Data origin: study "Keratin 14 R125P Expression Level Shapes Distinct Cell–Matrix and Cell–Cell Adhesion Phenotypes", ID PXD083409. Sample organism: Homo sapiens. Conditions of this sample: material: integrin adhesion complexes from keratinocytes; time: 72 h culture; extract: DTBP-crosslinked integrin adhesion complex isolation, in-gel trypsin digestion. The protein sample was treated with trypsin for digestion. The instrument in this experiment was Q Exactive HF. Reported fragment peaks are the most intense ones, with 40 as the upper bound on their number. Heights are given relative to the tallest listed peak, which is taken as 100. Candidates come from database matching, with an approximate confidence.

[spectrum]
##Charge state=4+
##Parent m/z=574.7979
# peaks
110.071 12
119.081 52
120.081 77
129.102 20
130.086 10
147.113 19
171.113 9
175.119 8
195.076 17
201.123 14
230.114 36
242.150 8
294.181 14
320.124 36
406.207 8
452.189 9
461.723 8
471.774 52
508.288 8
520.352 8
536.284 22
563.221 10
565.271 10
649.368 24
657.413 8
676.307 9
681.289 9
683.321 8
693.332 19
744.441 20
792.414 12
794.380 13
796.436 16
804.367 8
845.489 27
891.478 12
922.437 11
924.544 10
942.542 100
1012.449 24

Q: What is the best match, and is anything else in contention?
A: TQAN(+0.98)HGALQFGDIPTSHLLFK [fairly high, 90%]

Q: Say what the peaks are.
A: 942.542 y8 | 120.081 immonium F | 471.774 y8^2 | 230.114 b2 | 320.124 internal FGD | 845.489 y7 | 649.368 internal PTSHLL | 536.284 internal PTSHL | 744.441 y6 | 129.102 y1-18 | 147.113 y1 | 294.181 y2 | 794.380 b8 | 110.071 immonium H | 922.437 b9 | 130.086 y1-17 | 452.189 internal QAN(+0.98)H | 681.289 b7 | 461.723 b9^2 | 657.413 y5 | 520.352 y4 | 242.150 internal LQ

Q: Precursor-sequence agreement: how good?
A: The theoretical value, m/z 574.7985, yields a relative error of -1.0 ppm.